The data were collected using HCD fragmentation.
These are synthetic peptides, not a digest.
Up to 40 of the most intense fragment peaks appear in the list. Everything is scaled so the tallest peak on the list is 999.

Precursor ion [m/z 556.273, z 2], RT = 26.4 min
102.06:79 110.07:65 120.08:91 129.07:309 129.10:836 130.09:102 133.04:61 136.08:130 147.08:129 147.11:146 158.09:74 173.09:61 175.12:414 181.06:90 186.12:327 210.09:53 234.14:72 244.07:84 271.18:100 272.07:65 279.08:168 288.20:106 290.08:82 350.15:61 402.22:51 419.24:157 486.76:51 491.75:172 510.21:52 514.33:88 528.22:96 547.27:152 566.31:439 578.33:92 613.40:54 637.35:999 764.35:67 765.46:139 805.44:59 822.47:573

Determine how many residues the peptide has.
Number of residues: 9.

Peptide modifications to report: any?
Yes, the peptide bears carbamidomethylation on C2.

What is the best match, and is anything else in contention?
  EC[Carbamidomethyl]GKAFMLR | almost certain

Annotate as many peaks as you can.
m/z 102.06: a1
m/z 120.08: F immonium
m/z 133.04: C(cam) immonium
m/z 158.09: y1-NH3
m/z 175.12: y1
m/z 186.12: internal GK
m/z 271.18: y2-NH3
m/z 272.07: b2-H2O
m/z 288.20: y2
m/z 290.08: b2
m/z 350.15: internal AFM
m/z 402.22: y3-NH3
m/z 419.24: y3
m/z 491.75: y8++
m/z 528.22: b5-H2O
m/z 547.27: prec-H2O++
m/z 566.31: y4
m/z 637.35: y5
m/z 805.44: y7-NH3
m/z 822.47: y7

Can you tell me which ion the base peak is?
The annotation at m/z 637.35 is y5, which stands for the last 5 residues (AFMLR), charge 1+.

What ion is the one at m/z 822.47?
The peak at m/z 822.47 comes from y7, that is, the last 7 residues (GKAFMLR), charge 1+.